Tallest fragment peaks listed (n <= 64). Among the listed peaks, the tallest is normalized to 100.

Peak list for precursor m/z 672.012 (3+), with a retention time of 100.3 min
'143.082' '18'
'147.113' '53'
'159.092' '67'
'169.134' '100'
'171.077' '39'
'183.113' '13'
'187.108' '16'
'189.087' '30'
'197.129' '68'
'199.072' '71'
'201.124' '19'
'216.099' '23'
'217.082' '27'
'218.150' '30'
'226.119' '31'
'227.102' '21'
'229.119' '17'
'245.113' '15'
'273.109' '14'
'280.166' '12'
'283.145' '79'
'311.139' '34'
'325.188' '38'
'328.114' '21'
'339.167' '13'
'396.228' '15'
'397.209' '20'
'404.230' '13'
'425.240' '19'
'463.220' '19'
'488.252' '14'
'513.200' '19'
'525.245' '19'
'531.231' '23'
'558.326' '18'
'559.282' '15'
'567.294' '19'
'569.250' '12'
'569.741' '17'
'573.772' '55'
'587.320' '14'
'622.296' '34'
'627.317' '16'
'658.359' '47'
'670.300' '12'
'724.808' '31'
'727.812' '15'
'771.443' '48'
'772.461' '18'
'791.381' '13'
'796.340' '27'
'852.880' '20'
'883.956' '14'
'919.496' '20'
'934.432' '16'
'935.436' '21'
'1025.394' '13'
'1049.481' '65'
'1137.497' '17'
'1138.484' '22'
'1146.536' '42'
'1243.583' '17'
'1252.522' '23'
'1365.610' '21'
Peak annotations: 1049.48 is y8 | 573.77 is y9^2 | 147.11 is y1 | 771.44 is b7 | 658.36 is b6 | 1146.54 is y9 | 325.19 is internal PQV | 622.30 is y10^2 | 525.25 is y8^2 | 1243.58 is y10 | 934.43 is y7-H2O | 396.23 is b4 | 559.28 is b5 | 488.25 is internal PQVY | 587.32 is internal PQVYV | 339.17 is y5-NH3^2
Putative peptide: APQVYVLPPPEEEMTK[Carboxymethyl]K (unlikely)

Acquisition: The protease here was trypsin. MS/MS on Q Exactive HF, fragmentation by HCD.